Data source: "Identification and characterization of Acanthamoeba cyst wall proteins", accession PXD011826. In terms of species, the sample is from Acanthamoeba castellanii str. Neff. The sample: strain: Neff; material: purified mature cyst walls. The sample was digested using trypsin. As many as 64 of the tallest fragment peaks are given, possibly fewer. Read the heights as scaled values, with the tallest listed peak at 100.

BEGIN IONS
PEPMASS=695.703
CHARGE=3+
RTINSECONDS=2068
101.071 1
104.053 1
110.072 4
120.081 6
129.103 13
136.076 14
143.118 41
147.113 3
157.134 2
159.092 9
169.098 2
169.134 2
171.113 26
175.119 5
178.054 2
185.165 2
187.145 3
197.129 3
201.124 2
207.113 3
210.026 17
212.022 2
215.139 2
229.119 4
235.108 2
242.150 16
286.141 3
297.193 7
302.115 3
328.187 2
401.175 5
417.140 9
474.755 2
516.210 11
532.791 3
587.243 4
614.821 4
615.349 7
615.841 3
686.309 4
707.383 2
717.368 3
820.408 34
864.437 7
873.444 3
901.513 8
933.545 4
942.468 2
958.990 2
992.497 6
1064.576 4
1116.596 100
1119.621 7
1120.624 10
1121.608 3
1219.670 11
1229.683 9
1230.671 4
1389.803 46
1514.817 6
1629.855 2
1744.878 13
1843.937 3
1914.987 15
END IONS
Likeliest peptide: GIAVDDWVIPAKPGFGTWR
How sure: confident
Molecular formula: C99H145N25O25
Intensity explained: 61%
Cleavages seen: 10 of 18
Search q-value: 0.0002
Observed mass: 2084.087 Da
Ion assignments:
120.081 imm F
143.118 a2
159.092 imm W
169.098 int. PA
171.113 b2
175.119 y1
242.150 b3
286.141 int. AVD
297.193 int. PAK
302.115 int. DW
417.140 int. DDW
474.755 y8 2+
516.210 int. VDDW
615.349 y11 2+
820.408 y7
864.437 y15-NH3 2+
1116.596 y10
1229.683 y11
1514.817 y13
1629.855 y14
1744.878 y15
1843.937 y16
1914.987 y17